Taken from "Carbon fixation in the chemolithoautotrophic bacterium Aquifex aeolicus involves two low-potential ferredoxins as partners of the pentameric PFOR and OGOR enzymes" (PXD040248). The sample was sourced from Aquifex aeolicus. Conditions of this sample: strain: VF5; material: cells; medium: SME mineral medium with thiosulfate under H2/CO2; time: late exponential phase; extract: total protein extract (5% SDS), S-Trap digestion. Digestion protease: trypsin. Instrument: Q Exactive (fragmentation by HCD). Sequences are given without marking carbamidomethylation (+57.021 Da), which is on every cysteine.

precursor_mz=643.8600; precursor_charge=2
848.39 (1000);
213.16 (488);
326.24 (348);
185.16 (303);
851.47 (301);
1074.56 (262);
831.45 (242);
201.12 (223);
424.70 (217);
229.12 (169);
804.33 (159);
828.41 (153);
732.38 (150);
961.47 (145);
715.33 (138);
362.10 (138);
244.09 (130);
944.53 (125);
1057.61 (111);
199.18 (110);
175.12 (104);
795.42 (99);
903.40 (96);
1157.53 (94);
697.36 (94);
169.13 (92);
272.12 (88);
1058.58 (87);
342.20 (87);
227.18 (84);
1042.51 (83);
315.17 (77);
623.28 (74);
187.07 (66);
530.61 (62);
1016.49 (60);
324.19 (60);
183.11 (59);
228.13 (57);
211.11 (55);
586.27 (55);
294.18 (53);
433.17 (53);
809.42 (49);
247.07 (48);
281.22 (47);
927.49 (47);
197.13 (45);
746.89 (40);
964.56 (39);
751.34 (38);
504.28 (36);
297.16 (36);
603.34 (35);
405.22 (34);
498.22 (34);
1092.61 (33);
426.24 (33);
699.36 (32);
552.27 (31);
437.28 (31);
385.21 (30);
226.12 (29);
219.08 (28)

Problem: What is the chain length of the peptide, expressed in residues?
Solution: Number of residues: 11.

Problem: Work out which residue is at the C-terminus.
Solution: It is arginine (R).

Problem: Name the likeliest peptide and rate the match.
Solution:
1. VILLPQGEFDR (confidence 99%)

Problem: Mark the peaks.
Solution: 175.12 = y1, 185.16 = a2, 187.07 = int(GE), 199.18 = int(IL-CO), 213.16 = b2, 226.12 = int(PQ), 227.18 = int(IL), 326.24 = b3, 424.70 = y7²⁺, 623.28 = y5, 751.34 = y6, 848.39 = y7, 961.47 = y8, 1074.56 = y9
Probably mixed in: MDDVIYEEFK (2+, m/z 644.79): 247.07 = b2, 294.18 = y2, 362.10 = b3, 552.27 = y4, 715.33 = y5, 828.41 = y6, 927.49 = y7, 1042.51 = y8, 1157.53 = y9